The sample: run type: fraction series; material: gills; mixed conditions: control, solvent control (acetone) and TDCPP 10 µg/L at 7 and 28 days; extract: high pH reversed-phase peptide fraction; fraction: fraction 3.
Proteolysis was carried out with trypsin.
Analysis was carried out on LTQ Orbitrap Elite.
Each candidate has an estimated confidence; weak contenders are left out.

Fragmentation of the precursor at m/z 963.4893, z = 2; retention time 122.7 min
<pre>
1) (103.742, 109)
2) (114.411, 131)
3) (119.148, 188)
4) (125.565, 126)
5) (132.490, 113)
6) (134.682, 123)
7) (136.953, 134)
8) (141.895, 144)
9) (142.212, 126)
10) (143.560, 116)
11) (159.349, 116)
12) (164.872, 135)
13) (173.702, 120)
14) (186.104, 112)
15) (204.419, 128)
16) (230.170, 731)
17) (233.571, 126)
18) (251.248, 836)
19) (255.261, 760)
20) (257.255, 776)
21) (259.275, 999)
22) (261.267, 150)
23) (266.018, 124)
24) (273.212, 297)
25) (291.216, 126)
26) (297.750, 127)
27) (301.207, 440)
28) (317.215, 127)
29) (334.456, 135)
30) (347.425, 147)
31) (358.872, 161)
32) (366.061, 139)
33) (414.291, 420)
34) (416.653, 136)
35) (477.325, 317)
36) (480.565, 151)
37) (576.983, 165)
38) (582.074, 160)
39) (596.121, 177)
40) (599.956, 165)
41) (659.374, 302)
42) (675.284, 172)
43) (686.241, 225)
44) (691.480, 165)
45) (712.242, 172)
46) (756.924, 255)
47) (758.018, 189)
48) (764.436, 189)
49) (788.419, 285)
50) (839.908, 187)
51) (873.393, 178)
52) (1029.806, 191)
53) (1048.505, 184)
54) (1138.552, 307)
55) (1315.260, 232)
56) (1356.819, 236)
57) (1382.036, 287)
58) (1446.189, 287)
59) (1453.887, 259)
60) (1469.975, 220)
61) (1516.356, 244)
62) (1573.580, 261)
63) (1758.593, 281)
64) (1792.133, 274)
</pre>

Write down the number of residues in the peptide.
Length: 13 residues.

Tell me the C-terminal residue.
The residue is lysine (K).

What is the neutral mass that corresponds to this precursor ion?
The calculation (m/z − 1.00728) × 2 returns 1924.964 Da.

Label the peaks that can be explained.
230.17 (intact tag); 301.21 (b1); 414.29 (b2); 477.33 (y2); 1138.55 (y8); 659.37 (b4); 273.21 (a1); 788.42 (b5); 764.44 (y5); 1048.51 (b7)

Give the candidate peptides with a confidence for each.
[+229.1629]-AIMNEMENTADTK[+229.1629]
Reliability: 99%
Lower-ranked matches: nothing close

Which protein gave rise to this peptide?
ATP synthase subunit gamma (MGAL_10B036546, A0A8B6GU32), residues 109 to 121; it is shared, with other genes numbering 1.

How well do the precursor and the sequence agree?
Referenced to the computed m/z of 963.4893, the error is 0.0 ppm.

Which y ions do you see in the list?
y2, y5 and y8.

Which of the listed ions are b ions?
b1, b2, b4, b5 and b7.